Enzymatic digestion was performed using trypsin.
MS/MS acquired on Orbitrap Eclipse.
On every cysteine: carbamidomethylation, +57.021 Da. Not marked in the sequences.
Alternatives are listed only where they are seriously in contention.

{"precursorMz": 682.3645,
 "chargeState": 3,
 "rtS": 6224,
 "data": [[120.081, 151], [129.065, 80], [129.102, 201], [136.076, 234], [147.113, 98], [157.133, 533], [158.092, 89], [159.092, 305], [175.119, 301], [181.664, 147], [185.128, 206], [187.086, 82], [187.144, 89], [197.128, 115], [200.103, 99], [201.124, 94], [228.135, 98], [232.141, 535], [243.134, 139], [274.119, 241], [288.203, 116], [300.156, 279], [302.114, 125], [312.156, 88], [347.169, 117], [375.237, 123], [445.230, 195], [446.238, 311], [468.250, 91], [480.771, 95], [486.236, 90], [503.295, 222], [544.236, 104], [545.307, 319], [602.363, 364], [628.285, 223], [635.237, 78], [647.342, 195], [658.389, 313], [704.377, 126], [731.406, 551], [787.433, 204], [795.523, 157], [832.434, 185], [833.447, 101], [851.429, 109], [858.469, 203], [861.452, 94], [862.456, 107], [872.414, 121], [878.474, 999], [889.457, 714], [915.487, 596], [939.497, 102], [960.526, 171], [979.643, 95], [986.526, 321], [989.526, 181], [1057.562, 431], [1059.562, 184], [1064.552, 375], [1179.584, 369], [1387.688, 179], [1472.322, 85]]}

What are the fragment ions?
129.065	int(AG)
136.076	imm. Y
158.092	y1-NH3
175.119	y1
200.103	int(AAG)
228.135	int(GVA)
232.141	y2
243.134	int(EL)
347.169	y3
445.230	b8++
446.238	y4
545.307	y5
647.342	b5
658.389	y6
704.377	b6
787.433	y7
832.434	b7
858.469	y8
872.414	b8-NH3
889.457	b8
915.487	y9
986.526	y10
1057.562	y11
1059.562	b10
1387.688	b14

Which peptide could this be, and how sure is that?
VRDYIGQGVAAGAELVVDGR [0.99]
Looks chimeric with: ALDWFEVQSIR/2 at m/z 682.35, with b2 185.128, y2 288.203, b3 300.156, y3 375.237, b4 486.236, y4 503.295, y5 602.363, y6 731.406, y7 878.474, y8 1064.552, y9 1179.584